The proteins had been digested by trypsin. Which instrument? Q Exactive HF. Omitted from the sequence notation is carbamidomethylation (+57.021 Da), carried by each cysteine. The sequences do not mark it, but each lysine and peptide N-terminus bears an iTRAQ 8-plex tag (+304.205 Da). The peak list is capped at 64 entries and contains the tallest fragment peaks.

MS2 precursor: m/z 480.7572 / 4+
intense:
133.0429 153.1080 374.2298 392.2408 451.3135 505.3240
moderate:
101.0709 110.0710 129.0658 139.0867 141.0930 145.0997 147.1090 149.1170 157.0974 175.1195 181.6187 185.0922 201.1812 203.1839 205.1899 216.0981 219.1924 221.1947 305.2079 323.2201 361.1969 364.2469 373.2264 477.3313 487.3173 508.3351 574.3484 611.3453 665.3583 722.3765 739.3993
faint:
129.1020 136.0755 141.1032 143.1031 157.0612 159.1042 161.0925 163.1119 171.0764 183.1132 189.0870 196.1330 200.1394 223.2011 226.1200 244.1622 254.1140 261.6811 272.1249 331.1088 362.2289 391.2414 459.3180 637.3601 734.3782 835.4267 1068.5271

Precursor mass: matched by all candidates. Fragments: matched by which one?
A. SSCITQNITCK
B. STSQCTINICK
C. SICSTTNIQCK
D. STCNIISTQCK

Candidate C. In terms of matched b and y ions, the counts are 3 for A, 3 for B, 7 for C and 4 for D.

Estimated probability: 0.99
Assigned peaks:
101.0709 imm(Q)
133.0429 imm(C(cam))
305.2079 whole tag
364.2469 a1
392.2408 b1
451.3135 y1
477.3313 a2
487.3173 b2-H2O
505.3240 b2
611.3453 y2
637.3601 a3
665.3583 b3
722.3765 y3-NH3
734.3782 b4-H2O
739.3993 y3
835.4267 b5-H2O
1068.5271 b7